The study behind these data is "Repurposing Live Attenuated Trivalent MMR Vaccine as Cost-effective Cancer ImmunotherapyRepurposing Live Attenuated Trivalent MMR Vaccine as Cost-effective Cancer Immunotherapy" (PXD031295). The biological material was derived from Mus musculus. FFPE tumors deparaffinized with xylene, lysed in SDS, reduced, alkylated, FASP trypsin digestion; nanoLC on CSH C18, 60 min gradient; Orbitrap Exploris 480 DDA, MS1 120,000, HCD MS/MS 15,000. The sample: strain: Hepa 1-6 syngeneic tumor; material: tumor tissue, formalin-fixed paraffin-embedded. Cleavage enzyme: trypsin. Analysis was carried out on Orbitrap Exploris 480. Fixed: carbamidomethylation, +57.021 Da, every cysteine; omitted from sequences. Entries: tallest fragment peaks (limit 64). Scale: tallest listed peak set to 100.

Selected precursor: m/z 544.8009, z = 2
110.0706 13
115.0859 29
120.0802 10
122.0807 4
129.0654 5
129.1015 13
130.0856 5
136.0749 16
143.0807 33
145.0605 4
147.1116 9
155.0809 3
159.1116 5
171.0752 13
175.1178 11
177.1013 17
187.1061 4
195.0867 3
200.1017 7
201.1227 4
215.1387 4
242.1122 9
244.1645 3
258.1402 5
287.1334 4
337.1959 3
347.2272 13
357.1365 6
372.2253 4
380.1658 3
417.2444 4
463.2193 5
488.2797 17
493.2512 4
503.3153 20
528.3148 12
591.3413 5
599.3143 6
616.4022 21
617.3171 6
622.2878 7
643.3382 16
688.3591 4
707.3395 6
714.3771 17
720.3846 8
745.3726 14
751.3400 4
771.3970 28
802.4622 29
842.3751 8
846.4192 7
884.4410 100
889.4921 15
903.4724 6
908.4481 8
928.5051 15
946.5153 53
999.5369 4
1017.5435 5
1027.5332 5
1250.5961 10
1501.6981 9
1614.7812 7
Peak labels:
* 147.1116 = y1
* 347.2272 = y3
* 503.3153 = y5
* 616.4022 = y6
* 802.4622 = y8
* 889.4921 = y9
* 946.5153 = y10
* 1017.5435 = y11
* 143.0807 = b2
* 200.1017 = b3
* 287.1334 = b4
* 129.1015 = y1-H2O
* 130.0856 = y1-NH3
* 928.5051 = y10-H2O
* 999.5369 = y11-H2O
* 115.0859 = a2
Match: AAGSGELGVTVK - 99%
Modified residues: none | Elemental formula: C46H81N13O17 | Precursor error: -0.1 ppm | Explained intensity: 37% | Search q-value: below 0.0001 | Precursor neutral mass: 1087.587 Da